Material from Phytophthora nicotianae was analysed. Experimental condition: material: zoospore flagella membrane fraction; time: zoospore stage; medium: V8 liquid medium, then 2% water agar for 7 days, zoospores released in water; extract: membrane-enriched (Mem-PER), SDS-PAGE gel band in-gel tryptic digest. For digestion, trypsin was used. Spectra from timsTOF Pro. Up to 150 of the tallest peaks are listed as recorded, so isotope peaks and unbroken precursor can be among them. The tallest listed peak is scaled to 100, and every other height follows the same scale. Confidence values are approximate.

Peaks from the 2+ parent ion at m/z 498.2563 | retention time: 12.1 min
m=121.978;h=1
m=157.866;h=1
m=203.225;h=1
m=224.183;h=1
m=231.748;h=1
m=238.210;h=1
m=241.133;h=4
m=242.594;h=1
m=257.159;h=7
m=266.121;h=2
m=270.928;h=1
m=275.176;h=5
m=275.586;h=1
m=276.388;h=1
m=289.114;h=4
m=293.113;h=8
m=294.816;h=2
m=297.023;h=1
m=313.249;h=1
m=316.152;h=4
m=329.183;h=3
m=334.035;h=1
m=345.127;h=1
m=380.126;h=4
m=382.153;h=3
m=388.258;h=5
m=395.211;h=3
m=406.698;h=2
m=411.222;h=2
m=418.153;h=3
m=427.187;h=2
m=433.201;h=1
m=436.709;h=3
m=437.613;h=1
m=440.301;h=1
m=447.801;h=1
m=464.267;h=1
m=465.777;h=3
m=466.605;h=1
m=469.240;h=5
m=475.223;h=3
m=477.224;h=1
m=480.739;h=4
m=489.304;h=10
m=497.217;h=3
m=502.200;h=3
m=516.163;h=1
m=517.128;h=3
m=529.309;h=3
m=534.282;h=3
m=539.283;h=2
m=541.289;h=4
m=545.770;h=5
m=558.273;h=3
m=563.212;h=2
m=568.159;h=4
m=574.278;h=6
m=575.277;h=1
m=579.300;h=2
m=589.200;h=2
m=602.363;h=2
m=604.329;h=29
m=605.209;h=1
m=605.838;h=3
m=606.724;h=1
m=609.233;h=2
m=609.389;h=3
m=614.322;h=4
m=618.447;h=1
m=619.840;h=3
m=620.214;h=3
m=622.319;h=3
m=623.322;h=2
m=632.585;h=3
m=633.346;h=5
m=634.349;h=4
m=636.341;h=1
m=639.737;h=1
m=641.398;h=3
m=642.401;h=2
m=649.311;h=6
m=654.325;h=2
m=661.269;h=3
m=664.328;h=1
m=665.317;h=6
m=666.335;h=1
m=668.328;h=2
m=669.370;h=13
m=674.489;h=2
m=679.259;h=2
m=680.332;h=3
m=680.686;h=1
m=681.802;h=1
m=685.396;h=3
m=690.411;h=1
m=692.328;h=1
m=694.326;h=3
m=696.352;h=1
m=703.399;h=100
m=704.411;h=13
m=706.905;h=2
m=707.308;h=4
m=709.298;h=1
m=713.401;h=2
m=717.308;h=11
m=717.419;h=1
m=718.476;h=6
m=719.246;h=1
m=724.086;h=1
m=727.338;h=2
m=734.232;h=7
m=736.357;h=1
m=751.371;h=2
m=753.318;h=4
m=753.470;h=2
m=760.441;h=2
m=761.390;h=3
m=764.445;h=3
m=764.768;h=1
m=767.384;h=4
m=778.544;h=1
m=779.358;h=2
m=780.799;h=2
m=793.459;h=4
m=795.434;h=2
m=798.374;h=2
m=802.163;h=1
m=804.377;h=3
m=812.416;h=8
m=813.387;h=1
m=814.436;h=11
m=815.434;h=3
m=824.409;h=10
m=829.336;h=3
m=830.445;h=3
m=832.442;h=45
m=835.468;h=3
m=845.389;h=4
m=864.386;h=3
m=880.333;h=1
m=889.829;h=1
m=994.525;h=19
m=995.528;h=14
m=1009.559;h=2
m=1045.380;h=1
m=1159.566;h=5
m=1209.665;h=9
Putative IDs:
  YEVDTIQK (confidence 0.99)
Modified residues: none; Chemical formula: C44H70N10O16; Precursor mass error: +0.9 ppm; Share of listed intensity explained: 38%; Cleavages seen: 6 of 7; Stretches of unproven order: Q7-K8
Peaks accounted for: 703.40 (y6); 832.44 (y7); 604.33 (y5); 814.44 (y7-H2O); 489.30 (y4); 293.11 (b2); 257.16 (y2-H2O); 275.18 (y2); 388.26 (y3); 316.15 (internal-VDT); 815.43 (y7-H2O isotope); 685.40 (y6-H2O)